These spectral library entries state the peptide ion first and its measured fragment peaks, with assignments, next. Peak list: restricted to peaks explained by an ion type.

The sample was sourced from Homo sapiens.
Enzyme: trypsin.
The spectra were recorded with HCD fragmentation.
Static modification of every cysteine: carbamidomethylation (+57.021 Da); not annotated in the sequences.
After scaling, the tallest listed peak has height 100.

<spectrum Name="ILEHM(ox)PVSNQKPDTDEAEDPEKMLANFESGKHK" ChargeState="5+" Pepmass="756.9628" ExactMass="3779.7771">
<mz>1261.646 1165.574 1130.600 1037.513 1021.481 1017.519 946.480 884.404 865.933 861.413 836.435 832.433 830.050 808.418 695.368 685.362 640.313 576.314 558.204 556.320 539.616 539.280 538.310 493.277 473.741 429.161 355.198 284.172 266.161 227.175 227.103 213.087 199.181 199.109 147.113 130.087 129.102 120.081</mz>
<intensity>13 18 14 21 16 24 20 15 14 34 22 20 13 61 21 34 41 17 14 69 24 15 14 23 16 19 16 48 29 23 26 20 20 17 25 18 100 52</intensity>
<annotation>"y11" "b10" "y10" "b9" "y18-H2O²⁺" "y9" "y8" "b23³⁺" "y15²⁺" "b15²⁺" "b7" "y7" "y22³⁺" "y14²⁺" "y12²⁺" "y6" "b5" "b5-CH4SO" "PDTDE internal" "y5" "y14³⁺+i" "y14³⁺" "y5-H2O" "b4" "y8²⁺" "PDTD internal" "PEK internal" "y2" "y2-H2O" "b2" "PE internal" "PD internal" "a2" "PE-CO internal" "y1" "y1-NH3" "y1-H2O" "immonium F"</annotation>
</spectrum>
Estimated probability: 99%